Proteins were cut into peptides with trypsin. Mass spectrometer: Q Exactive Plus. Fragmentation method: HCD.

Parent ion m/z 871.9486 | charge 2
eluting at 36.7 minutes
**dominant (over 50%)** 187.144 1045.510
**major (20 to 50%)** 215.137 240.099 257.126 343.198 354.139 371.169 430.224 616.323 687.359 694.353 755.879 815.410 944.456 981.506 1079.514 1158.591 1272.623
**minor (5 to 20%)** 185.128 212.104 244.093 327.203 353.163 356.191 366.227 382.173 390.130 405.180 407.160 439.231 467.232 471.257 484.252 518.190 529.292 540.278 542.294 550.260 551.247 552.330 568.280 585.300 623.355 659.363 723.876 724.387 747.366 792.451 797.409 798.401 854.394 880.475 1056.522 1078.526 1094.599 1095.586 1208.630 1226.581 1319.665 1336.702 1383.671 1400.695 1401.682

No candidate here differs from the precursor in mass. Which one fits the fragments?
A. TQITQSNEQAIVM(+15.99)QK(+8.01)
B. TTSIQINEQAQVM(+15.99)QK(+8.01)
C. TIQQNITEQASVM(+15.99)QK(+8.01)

Answer: C (TIQQNITEQASVM(+15.99)QK(+8.01)). The counts of b and y ions that match are 4 for A, 3 for B and 15 for C.

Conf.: 0.99
What each peak is: a2 187.14; b2 215.14; int(QQ) 257.13; b3 343.20; int(QNI) 356.19; int(QQN) 371.17; int(ASVM(+15.99)) 405.18; y3 430.22; b4 471.26; int(IQQN) 484.25; y4 529.29; b5-NH3 568.28; b5 585.30; y5 616.32; y6 687.36; y13-H2O++ 755.88; y7-H2O 797.41; y7-NH3 798.40; y7 815.41; y8 944.46; y9-CH4SO 981.51; y9 1045.51; b9 1056.52; y10-CH4SO 1094.60; y10 1158.59; y11-CH4SO 1208.63; y11 1272.62; y12-CH4SO 1336.70; y12-NH3 1383.67; y12 1400.70